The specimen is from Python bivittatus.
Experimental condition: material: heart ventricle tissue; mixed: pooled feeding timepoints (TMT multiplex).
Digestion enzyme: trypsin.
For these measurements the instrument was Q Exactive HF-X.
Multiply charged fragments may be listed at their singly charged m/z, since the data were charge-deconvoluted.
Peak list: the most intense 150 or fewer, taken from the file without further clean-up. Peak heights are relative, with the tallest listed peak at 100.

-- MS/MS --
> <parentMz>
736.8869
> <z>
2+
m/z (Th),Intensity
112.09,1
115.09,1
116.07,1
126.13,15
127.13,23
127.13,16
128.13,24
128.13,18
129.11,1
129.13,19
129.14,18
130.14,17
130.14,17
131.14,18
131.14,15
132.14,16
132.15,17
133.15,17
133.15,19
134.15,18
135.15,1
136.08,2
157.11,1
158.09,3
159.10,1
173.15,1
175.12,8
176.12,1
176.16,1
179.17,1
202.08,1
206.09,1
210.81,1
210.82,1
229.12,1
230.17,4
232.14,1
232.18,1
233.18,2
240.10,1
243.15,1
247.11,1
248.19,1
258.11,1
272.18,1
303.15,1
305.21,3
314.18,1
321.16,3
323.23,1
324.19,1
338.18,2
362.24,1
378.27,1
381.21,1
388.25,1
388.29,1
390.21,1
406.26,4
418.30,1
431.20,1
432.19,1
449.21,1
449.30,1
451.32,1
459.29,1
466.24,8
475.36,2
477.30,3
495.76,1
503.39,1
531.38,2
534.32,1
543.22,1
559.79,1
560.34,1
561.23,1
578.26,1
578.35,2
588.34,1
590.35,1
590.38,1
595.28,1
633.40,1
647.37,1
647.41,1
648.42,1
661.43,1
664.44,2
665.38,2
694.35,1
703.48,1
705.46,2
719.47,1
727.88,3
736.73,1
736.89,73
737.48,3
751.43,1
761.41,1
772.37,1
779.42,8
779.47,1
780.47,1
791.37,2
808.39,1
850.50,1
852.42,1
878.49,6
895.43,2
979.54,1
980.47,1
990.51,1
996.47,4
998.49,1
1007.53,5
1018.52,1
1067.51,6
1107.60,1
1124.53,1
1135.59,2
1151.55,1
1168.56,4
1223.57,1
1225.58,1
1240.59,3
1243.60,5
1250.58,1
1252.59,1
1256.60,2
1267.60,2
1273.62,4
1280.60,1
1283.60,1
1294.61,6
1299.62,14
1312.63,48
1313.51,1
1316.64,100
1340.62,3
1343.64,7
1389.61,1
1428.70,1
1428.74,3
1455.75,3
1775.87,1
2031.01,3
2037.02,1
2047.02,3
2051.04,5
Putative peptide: [TMTpro]-TATSNVEQYR
Assignment confidence: 0.99
Modified residues: a TMTpro tag on the N-terminus
Calculated monoisotopic mass: 1471.7592 Da
Precursor mass error: +0.1 ppm
Share of listed intensity explained: 63%
Backbone bonds with an ion: 9 of 9
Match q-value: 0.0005
Protein match: Nucleoprotein TPR (TPR, A0A9F2WJ05)
Location: 959-968
Organism: Python bivittatus
Residues the ladder does not order: none
Fragment assignments: R-NH3 immonium 112.09 | reporter 126.13 | reporter 127.13 | reporter 127.13 | reporter 128.13 | reporter 128.13 | R immonium 129.11 | reporter 129.13 | reporter 129.14 | reporter 130.14 | reporter 130.14 | reporter 131.14 | reporter 131.14 | reporter 132.14 | reporter 132.15 | reporter 133.15 | reporter 133.15 | reporter 134.15 | reporter 135.15 | Y immonium 136.08 | y1-H2O 157.11 | y1-NH3 158.09 | y1 175.12 | y1 iso1 176.12 | cleaved tag 305.21 | y2-NH3 321.16 | y2 338.18 | a1 378.27 | b1 406.26 | y3-NH3 449.21 | a2 449.30 | b2-H2O 459.29 | y3 466.24 | b2 477.30 | b3-H2O 560.34 | y4-NH3 578.26 | b3 578.35 | y4 595.28 | b4-H2O 647.37 | b4 665.38 | y5 694.35 | prec-H2O++ 727.88 | prec++ 736.89 | a5 751.43 | b5-H2O 761.41 | b5 779.42 | y6-NH3 791.37 | y6 808.39 | a6 850.50 | b6 878.49 | y7 895.43 | a7 979.54 | b7-NH3 990.51 | y8 996.47 | b7 1007.53 | y9 1067.51 | a8 1107.60 | b8 1135.59